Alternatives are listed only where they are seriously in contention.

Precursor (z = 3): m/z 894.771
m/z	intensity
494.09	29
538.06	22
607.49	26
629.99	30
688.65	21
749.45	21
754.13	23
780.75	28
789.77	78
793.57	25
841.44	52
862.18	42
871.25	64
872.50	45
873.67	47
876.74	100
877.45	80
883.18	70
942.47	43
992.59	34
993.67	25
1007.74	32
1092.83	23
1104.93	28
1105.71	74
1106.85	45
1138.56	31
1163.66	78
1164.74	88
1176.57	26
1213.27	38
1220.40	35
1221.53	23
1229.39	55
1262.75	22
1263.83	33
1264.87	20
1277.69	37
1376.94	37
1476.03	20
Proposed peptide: NAR[+10.0083]PEIQALTSDVTAYTNEEDGAAK[+8.0142] (90%)
Elemental formula: C99[13C]12H178N26[15N]6O44 | Explained intensity: 39% | Bond coverage: 8 of 24 | Protein match: Haloacid dehalogenase-like hydrolase (NWMN_2054, A0A0H3K9Q4) | Organism: Staphylococcus aureus | Order not fixed by the main ion series: N1-T10, S11-D12, N18-A23, A24-K25
Labelled peaks:
494.09	29	unknown
538.06	22	unknown
607.49	26	unknown
629.99	30	unknown
688.65	21	unknown
749.45	21	unknown
754.13	23	b14++
780.75	28	unknown
789.77	78	b15++ or y15++
793.57	25	unknown
841.44	52	y8+
862.18	42	b16-H2O++
871.25	64	b16++
872.50	45	unknown
873.67	47	unknown
876.74	100	unknown
877.45	80	unknown
883.18	70	unknown
942.47	43	y9+
992.59	34	unknown
993.67	25	unknown
1007.74	32	unknown
1092.83	23	unknown
1104.93	28	b10+
1105.71	74	y10+
1106.85	45	y10+ M+1
1138.56	31	unknown
1163.66	78	unknown
1164.74	88	unknown
1176.57	26	y11+
1213.27	38	unknown
1220.40	35	b23-H2O++
1221.53	23	unknown
1229.39	55	b23++
1262.75	22	unknown
1263.83	33	unknown
1264.87	20	unknown
1277.69	37	y12+
1376.94	37	y13+
1476.03	20	unknown

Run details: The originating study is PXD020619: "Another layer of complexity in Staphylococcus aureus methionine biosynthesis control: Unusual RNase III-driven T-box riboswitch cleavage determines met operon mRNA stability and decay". Species sampled: Staphylococcus aureus subsp. aureus str. Newman. Recorded for this sample: strain: Newman; material: cells; medium: chemically defined medium without methionine; treatment: methionine addition after methionine deprivation; dose: 10 mM methionine. For digestion, trypsin was used. Fragment tolerance: 0.5 m/z.